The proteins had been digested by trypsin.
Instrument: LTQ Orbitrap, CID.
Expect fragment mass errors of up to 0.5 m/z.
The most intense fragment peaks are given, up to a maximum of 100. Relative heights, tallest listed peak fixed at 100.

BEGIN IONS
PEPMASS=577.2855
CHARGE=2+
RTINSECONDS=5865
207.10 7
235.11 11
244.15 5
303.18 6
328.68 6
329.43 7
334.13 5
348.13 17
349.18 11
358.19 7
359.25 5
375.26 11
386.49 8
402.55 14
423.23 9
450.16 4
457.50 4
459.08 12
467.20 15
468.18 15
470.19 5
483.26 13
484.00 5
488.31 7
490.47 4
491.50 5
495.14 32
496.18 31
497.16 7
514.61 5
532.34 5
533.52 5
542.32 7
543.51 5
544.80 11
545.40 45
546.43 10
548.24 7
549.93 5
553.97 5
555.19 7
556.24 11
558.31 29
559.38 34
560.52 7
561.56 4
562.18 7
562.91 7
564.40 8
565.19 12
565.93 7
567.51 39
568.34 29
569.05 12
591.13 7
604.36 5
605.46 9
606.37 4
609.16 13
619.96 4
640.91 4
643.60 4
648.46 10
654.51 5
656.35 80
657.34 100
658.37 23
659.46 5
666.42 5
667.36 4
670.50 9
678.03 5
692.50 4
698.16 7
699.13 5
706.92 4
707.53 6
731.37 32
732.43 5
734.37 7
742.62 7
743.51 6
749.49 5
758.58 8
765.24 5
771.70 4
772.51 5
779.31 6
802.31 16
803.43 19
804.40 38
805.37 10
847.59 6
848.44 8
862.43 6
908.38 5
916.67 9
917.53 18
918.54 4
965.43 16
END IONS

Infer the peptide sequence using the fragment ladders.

The precursor's neutral mass is 1152.556 Da, given m/z 577.2855 and charge 2+.

y ions in order from the C-terminus, measured from water plus a proton (19.018):
y? 375.26: +356.24 = a gap that this step does not resolve
y? 488.31: +113.05 = L/I
y? 545.40: +57.09 = G
y? 731.37: +185.97 = W
y? 802.31: +70.94 = A
y? 965.43: +163.12 = Y
MH+ exceeds the last y ion by 188.13, corresponding to a gap (could be G + M, or S + T, in either order)

Reading the b ions from the N-terminus, with a proton (1.007) as the start:
b? 423.23: +422.22 = a gap that this step does not resolve
b? 609.16: +185.93 = W
b? 779.31: +170.15 = a gap (could be A + V, or G + L/I, in either order)
b? 908.38: +129.07 = E
Going from the last b ion to the whole peptide (MH+ minus water): 227.17 = a gap (could be A + R, or K/Q + V, or L/I + N, in either order)

From these steps alone: [188.13]YAWGLE[227.17]. Leu and Ile weigh the same, so both are written L.

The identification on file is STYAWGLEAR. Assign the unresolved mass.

Gap 188.13 -> ST (188.080)
Gap 227.17 -> AR (227.138)
Peptide mass: 1152.556 Da (calculated).

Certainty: secure
Peak annotations: b(3)-H2O (334.13), y(3) (375.26), b(4) (423.23), y(4)-H2O (470.19), y(8)^2 (483.26), y(4) (488.31), y(5) (545.40), y(5) iso1 (546.43), prec-NH3^2 (569.05), b(5)-H2O (591.13), b(5) (609.16), y(6) (731.37), y(6) iso1 (732.43), b(7) (779.31), y(7) (802.31), b(8) (908.38), y(8) (965.43)